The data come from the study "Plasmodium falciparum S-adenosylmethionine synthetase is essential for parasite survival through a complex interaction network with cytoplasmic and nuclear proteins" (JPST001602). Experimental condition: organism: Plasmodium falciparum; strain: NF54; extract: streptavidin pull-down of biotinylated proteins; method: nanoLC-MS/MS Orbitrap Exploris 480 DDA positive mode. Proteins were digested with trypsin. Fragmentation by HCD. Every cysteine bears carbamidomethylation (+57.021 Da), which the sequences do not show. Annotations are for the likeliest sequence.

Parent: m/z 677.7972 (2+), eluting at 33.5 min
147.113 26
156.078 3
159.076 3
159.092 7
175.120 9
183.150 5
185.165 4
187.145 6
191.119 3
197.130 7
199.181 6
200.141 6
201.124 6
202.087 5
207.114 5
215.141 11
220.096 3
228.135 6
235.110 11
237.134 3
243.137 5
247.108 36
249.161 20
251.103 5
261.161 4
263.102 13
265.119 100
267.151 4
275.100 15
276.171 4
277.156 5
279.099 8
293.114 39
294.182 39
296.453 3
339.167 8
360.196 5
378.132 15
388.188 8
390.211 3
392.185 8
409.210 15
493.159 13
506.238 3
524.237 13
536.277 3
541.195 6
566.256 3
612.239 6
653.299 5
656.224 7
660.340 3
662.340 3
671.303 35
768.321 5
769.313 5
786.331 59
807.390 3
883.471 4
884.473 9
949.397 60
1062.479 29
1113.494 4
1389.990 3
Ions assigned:
ion	m/z
y1	147.11
internal DF-CO	235.11
internal YD-CO	251.10
internal DF	263.10
a2	265.12
b2-H2O	275.10
y2-H2O	276.17
y2-NH3	277.16
internal YD	279.10
b2	293.11
y2	294.18
internal DFD	378.13
b3-H2O	388.19
y3-NH3	392.19
y3	409.21
internal DFDD	493.16
y4	524.24
internal YDFD	541.20
y5-H2O	653.30
y5	671.30
y6-H2O	768.32
y6-NH3	769.31
y6	786.33
y7	949.40
y8	1062.48
Putative peptide: EYLYDFDDFK
Match confidence: high
Formula: C65H83N11O21; Precursor error: +2.5 ppm; Stretches of unproven order: E1-Y2